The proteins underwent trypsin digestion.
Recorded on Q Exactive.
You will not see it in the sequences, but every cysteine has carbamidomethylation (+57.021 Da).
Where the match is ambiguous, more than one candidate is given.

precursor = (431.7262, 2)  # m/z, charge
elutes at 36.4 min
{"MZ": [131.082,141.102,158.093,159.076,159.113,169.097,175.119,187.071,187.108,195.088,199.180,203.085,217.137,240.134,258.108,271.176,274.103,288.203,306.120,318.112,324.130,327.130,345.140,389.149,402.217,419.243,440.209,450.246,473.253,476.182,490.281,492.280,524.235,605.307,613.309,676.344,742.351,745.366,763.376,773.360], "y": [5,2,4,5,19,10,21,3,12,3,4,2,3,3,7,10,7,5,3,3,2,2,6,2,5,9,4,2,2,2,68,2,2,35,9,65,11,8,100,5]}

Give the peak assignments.
y7 763.376, y4 490.281, y6 676.344, y5 605.307, y1 175.119, a2 159.113, b2 187.108, y2-17 271.176, b2-18 169.097, y3 419.243, y7-18 745.366, internal SAD 274.103, internal ADA 258.108, internal SADA 345.140, internal SA 159.076, internal SA-28 131.082, y2 288.203, y3-17 402.217, y1-17 158.093, internal AD 187.071, internal DAM 318.112, b3-18 240.134, y4-17 473.253, internal ADAM 389.149, internal AM 203.085

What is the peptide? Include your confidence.
VSADAMLR (secure)

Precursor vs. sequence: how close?
m/z (calc) = 431.7262; error = 0.0 ppm.

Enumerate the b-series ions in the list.
b2.

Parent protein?
Troponin I, slow skeletal muscle (Tnni1, Q9WUZ5), residues 118 to 125.

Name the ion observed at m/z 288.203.
Identity of m/z 288.203: y2 - the last 2 residues (LR), charge 1+.